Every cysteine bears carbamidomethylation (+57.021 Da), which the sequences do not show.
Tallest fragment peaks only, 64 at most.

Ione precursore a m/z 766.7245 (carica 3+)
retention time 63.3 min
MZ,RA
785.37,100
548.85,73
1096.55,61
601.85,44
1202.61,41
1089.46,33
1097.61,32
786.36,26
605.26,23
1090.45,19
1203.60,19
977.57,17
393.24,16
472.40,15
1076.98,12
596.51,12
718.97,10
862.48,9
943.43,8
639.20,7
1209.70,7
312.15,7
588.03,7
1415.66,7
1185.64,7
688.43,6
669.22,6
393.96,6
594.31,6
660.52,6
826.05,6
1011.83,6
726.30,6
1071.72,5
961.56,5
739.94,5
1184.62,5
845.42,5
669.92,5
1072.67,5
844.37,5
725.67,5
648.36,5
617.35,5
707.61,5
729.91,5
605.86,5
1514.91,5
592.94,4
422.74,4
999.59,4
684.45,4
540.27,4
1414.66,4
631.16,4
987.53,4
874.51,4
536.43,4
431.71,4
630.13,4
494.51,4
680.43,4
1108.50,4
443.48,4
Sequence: TNLDGM[Oxidation]ITVQLPDVPANENIK - 99%
Formula: C98H164N26O35S | Error: -2.5 ppm | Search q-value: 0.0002 | Precursor neutral mass: 2297.152 Da | Stretches of unproven order: T1-M6, I7-T8, N17-I20
Marked peaks: 617.35: y5+; 688.43: y6+; 785.37: y7+; 393.24: y7++; 999.59: y9+; 1096.55: y10+; 548.85: y10++; 1209.70: y11+; 605.26: y11++; 718.97: y13++; 826.05: y15++; 648.36: b6+; 862.48: b8+; 961.56: b9+; 1089.46: b10+; 1202.61: b11+; 601.85: b11++; 1414.66: b13+; 1076.98: b20++; 596.51: y11-H2O++; 312.15: b3-NH3+; 631.16: b6-NH3+; 844.37: b8-H2O+; 845.42: b8-NH3+; 943.43: b9-H2O+; 1184.62: b11-H2O+; 592.94: b11-H2O++; 786.36: y7+ iso1; 1090.45: b10+ iso1; 1097.61: y10+ iso1; 1203.60: b11+ iso1

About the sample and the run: Species in the dataset: Mus musculus and Rattus norvegicus. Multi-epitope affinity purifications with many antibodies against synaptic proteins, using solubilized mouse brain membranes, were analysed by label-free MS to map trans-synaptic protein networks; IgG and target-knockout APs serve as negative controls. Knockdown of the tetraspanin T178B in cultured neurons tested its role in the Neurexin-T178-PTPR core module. Sample conditions: material: brain membrane fraction; treatment: affinity purification with anti-NRX1-3; method: Orbitrap Elite, CID top10. Digest: trypsin. Fragmented by CID. Fragment masses are of low resolution, good to about 0.5 m/z.